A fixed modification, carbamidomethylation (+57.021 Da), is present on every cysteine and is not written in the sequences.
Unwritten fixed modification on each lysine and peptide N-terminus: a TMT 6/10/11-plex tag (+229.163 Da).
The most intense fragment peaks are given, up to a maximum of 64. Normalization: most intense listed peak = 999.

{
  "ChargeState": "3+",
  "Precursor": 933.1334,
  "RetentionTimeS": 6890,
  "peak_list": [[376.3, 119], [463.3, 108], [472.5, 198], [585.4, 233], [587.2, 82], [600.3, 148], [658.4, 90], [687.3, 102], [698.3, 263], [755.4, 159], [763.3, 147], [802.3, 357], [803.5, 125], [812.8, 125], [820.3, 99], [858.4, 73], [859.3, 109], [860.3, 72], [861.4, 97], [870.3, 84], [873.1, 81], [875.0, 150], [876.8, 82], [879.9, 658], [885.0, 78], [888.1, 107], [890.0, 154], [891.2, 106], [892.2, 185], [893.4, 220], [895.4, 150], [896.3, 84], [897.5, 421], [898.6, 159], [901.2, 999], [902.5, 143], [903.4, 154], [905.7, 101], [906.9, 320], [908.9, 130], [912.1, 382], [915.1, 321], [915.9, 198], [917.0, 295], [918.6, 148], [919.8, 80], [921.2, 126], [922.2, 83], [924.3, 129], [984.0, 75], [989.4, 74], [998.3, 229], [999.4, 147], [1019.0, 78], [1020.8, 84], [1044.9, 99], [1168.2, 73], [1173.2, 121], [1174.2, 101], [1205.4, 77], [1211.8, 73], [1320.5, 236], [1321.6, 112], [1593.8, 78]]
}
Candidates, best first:
1. LCALDGGQEFGSQWQQYHSK, 99%
PTMs: only the fixed ones
Molecular formula: C118[13C]8H187N31[15N]2O37S
Share of listed intensity explained: 24%
Organism: Homo sapiens
Precursor neutral mass: 2796.378 Da
Assigned peaks:
  376.3 y1
  463.3 y2
  600.3 y3
  763.3 y4
  1205.4 y7
  812.8 y11^2
  585.4 y12^3
  998.3 y15^2
  687.3 b4
  802.3 b5
  859.3 b6
  1320.5 b10
  890.0 b14^2
  1168.2 b18^2
  1211.8 b19^2
  989.4 y15-H2O^2
  860.3 b6 13C
  1321.6 b10 13C

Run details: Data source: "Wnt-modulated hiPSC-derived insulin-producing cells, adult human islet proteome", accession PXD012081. The biological material was derived from Homo sapiens. The sample: run type: fraction series; material: hiPSC-derived pancreatic endocrine cells and adult pancreatic islets (mixed in TMT pool); extract: basic pH reversed-phase peptide fraction. Proteolysis was carried out with trypsin. MS instrument: Orbitrap Fusion | fragmentation: CID. Low-resolution MS/MS; allow 0.5 m/z on fragment masses.